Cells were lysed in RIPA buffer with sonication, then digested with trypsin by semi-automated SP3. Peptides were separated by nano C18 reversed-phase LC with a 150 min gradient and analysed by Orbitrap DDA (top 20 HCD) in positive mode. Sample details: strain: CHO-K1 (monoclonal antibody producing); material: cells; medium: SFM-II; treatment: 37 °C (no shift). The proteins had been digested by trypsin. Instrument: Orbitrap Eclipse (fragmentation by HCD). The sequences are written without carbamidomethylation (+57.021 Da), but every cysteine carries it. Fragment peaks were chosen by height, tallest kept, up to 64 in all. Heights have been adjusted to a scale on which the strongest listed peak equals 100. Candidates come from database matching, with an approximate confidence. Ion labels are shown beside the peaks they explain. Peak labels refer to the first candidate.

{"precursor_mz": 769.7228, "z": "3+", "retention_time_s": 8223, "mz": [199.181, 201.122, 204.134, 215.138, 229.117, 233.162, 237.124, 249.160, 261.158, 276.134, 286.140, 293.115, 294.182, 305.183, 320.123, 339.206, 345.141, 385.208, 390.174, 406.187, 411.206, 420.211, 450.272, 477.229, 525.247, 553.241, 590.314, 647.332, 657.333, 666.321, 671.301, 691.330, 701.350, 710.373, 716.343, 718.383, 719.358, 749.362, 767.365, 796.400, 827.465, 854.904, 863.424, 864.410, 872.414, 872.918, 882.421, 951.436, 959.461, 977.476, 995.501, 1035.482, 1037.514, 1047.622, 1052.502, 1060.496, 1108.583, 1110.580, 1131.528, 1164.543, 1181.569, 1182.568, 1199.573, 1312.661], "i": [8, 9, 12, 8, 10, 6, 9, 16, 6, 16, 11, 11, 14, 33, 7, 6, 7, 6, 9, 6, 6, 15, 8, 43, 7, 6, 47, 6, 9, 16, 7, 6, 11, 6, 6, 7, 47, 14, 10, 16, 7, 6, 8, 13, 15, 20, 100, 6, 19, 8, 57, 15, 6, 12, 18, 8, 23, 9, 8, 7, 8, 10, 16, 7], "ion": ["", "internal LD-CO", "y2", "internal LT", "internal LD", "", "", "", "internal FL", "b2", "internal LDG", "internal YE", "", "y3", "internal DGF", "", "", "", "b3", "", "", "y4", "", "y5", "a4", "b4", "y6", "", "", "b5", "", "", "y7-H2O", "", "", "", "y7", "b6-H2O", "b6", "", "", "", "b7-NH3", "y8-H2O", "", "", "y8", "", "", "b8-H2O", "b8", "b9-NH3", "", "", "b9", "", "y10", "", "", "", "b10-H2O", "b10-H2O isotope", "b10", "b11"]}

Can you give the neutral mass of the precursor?
2306.147 Da; that is (m/z − 1.00728) times 3.

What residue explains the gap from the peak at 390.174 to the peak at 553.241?
The observed gap, 163.067, agrees with the residue mass of tyrosine (Y), 163.063.

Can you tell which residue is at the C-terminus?
Residue: lysine (K).

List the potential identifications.
FQNYLTLDGFLLYELGDTGK
Confidence: 99%